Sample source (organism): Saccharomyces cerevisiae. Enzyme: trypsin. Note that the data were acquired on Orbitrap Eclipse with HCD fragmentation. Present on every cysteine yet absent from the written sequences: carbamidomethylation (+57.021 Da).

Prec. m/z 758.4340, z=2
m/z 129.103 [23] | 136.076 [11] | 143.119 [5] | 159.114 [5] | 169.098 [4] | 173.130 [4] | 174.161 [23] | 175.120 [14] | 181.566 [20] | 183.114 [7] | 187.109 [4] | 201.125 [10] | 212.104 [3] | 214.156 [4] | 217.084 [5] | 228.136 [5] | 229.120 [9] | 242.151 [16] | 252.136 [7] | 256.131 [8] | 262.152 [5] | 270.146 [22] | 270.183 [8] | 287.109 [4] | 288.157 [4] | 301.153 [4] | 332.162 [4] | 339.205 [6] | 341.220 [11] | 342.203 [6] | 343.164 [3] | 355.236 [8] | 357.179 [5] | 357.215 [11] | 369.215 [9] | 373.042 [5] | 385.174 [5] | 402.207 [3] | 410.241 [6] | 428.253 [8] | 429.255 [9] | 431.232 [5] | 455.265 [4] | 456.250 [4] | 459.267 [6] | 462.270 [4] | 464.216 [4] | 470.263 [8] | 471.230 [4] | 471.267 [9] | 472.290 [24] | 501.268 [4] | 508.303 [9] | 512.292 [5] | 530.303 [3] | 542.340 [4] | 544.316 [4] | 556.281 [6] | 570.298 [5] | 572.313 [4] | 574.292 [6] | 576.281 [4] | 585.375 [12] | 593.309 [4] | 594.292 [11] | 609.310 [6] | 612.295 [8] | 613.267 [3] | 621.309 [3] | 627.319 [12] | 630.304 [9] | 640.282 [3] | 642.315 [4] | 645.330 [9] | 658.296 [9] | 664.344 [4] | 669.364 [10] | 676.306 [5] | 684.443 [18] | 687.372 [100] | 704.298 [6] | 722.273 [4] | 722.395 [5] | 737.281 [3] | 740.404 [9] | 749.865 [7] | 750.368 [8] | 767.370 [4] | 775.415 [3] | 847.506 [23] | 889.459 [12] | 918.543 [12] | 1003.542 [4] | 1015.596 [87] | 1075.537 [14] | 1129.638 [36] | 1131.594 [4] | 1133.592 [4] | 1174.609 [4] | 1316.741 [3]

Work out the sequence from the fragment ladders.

The precursor ion (m/z 758.4340, charge 2+) has a neutral mass of 1514.853 Da.

y ladder (C-terminus first), start = water + proton (19.018):
y1 175.120: +156.102 = R
y? 472.290: +297.170 = a gap (residues unknown)
y? 585.375: +113.085 = L/I
y? 684.443: +99.068 = V
y? 847.506: +163.063 = Y
y? 918.543: +71.037 = A
y? 1015.596: +97.053 = P
y? 1129.638: +114.042 = N
From the final y ion to the whole peptide (MH+): 386.22 = a gap (residues unknown)

b ions read from the N-terminal end; the starting point is a proton (1.007):
b2 201.125: +200.118 = a gap that may be L/I + S, or T + V (this step gives no order)
b3 288.157: +87.032 = S
b5 501.268: +213.111 = a gap that may be G + R, or N + V (this step gives no order)
b7 669.364: +168.096 = a gap that may be A + P (this step gives no order)

Between the cleavages of b 288.157 and y 1129.638, by the precursor mass: 99.07 = V

Result: (200.118 Da)SVNPAYVL(297.170 Da)R, incomplete where a mass is shown. Any L could be I.

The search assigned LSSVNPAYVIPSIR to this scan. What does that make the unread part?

Gap 200.118 -> LS (200.116)
Gap 297.170 -> PSI (297.169)
Peptide mass: 1514.846 Da (calculated).

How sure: 0.99
Fragment assignments: [(175.120, "y_1"), (472.290, "y_4"), (585.375, "y_5"), (684.443, "y_6"), (847.506, "y_7"), (918.543, "y_8"), (1015.596, "y_9"), (508.303, "y_9++"), (1129.638, "y_10"), (201.125, "b_2"), (288.157, "b_3"), (501.268, "b_5"), (669.364, "b_7"), (455.265, "y_4-NH3"), (183.114, "b_2-H2O"), (270.146, "b_3-H2O"), (369.215, "b_4-H2O"), (173.130, "a_2"), (301.153, "int(SVN)"), (332.162, "int(PAY)"), (431.232, "int(PAYV)"), (544.316, "int(PAYVI)"), (136.076, "Y immonium")]